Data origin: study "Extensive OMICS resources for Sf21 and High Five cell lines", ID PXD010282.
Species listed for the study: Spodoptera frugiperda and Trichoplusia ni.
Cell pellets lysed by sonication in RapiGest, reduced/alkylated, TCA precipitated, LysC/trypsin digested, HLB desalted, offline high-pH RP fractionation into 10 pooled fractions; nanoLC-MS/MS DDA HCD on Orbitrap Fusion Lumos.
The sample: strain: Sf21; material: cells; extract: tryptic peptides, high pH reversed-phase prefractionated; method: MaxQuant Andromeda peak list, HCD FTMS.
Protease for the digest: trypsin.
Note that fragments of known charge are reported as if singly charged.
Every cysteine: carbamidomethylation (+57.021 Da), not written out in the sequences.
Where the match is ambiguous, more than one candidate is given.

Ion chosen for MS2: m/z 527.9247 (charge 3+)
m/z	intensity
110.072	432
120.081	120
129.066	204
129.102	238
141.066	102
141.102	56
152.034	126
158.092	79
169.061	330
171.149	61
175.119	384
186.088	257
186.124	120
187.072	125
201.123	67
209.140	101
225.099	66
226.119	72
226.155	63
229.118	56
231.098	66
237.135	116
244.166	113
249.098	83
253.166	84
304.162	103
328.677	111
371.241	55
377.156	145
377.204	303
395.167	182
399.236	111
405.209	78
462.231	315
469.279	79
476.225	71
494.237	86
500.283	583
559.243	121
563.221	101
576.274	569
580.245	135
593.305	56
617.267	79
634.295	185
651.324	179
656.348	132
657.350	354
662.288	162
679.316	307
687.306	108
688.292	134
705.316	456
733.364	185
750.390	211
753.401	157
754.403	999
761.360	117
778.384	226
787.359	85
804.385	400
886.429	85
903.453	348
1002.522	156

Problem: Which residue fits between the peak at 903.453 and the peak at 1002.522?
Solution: The step is 99.069; valine (V) has residue mass 99.068 and matches it.

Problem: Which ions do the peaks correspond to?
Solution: 175.119 = y1, 304.162 = y2, 405.209 = y3, 462.231 = y4, 576.274 = y5, 705.316 = y6, 804.385 = y7, 903.453 = y8, 1002.522 = y9, 186.088 = b2, 580.245 = b5, 679.316 = b6, 778.384 = b7, 559.243 = y5-NH3, 687.306 = y6-H2O, 688.292 = y6-NH3, 787.359 = y7-NH3, 886.429 = y8-NH3, 169.061 = b2-NH3, 563.221 = b5-NH3, 662.288 = b6-NH3, 761.360 = b7-NH3, 158.092 = a2, 651.324 = a6, 750.390 = a7, 201.123 = internal VE-CO, 209.140 = internal HV-CO, 229.118 = internal VE, 231.098 = internal TE, 237.135 = internal HV, 377.156 = internal EQH-H2O, 395.167 = internal EQH, 494.237 = internal EQHV, 110.072 = imm H

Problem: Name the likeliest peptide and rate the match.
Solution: GQEQHVVVENGTER (confidence 99%)

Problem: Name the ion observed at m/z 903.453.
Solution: m/z 903.453 is assigned as y8, that is, the last 8 residues (VVENGTER), charge 1+.

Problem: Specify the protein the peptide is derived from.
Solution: HECT-type E3 ubiquitin transferase (LOC118262707, A0A9R0CUZ7, Spodoptera frugiperda), residues 1558 to 1571; the same sequence is also encoded elsewhere (other genes: 2).